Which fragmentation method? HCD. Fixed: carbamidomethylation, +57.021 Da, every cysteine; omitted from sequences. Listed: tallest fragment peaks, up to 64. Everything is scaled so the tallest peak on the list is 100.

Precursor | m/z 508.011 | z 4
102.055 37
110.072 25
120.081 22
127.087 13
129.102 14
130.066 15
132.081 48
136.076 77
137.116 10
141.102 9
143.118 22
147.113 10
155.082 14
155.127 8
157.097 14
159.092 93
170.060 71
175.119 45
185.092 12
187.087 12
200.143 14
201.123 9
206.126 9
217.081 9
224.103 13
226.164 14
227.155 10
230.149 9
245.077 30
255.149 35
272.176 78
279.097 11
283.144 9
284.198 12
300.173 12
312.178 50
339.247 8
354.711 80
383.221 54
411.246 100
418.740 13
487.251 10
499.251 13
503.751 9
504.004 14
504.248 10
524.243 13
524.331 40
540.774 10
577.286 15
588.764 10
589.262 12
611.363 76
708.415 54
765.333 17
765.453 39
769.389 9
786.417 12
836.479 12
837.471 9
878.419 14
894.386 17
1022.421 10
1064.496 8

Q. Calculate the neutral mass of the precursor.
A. It comes to 2028.015 Da, via (m/z − 1.00728) × 4.

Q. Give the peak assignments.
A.
- y(3), 411.246
- immonium W, 159.092
- y(6)^2+, 354.711
- a(2), 272.176
- immonium Y, 136.076
- y(5), 611.363
- y(6), 708.415
- y(7)^2+, 383.221
- y(2), 312.178
- y(1), 175.119
- y(4), 524.331
- immonium E, 102.055
- int DE, 245.077
- immonium H, 110.072
- y(15)^3+, 577.286
- int PS-CO, 157.097
- p-NH3^4+ iso1, 504.004
- int GP, 155.082
- b(8)-NH3^2+, 524.243
- y(8)^2+, 418.740
- int GP-CO, 127.087
- b(2), 300.173
- y(8), 836.479
- b(6), 786.417
- b(9)-NH3^2+ iso1, 589.262
- int PS, 185.092
- int YD, 279.097
- b(9)-NH3^2+, 588.764
- int TKQE, 487.251
- y(10)^2+, 540.774
- int TK, 230.149
- int DE-CO, 217.081
- y(3)^2+, 206.126
- p-NH3^4+, 503.751
- b(6)-NH3, 769.389
- int SI, 201.123
- b(8), 1064.496

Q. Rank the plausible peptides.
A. {"WITKQEYDEAGPSIVHR": "99%"}